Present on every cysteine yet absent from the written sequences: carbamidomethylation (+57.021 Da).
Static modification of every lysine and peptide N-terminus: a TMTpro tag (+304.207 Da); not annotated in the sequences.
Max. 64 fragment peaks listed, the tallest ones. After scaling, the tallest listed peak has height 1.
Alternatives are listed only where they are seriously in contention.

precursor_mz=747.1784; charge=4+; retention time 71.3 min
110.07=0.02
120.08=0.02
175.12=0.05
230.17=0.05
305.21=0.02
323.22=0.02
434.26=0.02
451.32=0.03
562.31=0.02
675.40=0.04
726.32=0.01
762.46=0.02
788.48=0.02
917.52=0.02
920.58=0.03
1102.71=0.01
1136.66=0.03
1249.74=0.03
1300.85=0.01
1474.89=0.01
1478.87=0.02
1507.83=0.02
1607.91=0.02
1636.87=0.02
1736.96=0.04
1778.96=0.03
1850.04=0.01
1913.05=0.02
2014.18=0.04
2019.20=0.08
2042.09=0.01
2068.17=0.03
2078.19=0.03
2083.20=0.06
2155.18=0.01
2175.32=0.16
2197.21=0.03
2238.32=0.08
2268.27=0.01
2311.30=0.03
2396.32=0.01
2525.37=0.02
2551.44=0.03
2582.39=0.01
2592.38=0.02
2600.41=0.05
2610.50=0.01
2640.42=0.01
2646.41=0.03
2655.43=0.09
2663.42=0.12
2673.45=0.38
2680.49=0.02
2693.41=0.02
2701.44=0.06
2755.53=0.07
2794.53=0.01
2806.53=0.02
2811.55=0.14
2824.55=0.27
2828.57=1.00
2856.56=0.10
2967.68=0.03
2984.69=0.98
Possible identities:
1. EQLLEKEEEISELKAER - 0.90
Molecular formula: C112[13C]21H224N26[15N]6O43; Calculated mass: 2984.6852 Da; Error: -0.2 ppm; Share of listed intensity explained: 10%; From protein: PTPRF interacting protein alpha 2 (Ppfia2, A0A8I6AM56); Residues: 115-131; Taxon: Rattus norvegicus; Observed mass: 2984.684 Da; Residues whose order the peaks leave open: S11-E12, L13-E16
Peak annotations: {"175.12": "y1", "305.21": "whole tag", "434.26": "b1", "562.31": "b2", "675.40": "b3", "788.48": "b4", "917.52": "b5", "920.58": "y5", "1136.66": "y7", "1249.74": "y8", "1478.87": "b7", "1507.83": "y10", "1607.91": "b8", "1636.87": "y11", "1736.96": "b9", "1850.04": "b10", "2311.30": "y14", "2794.53": "b16-NH3"}

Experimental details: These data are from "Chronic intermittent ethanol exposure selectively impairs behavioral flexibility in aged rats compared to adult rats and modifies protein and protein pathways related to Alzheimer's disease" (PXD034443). The sample comes from Rattus norvegicus. Experimental condition: material: hippocampus; time: young adult (8 weeks old at start); tmt mix: ethanol gavage and water gavage rats; fraction: 18. The digestion used trypsin. Which instrument? Q Exactive HF.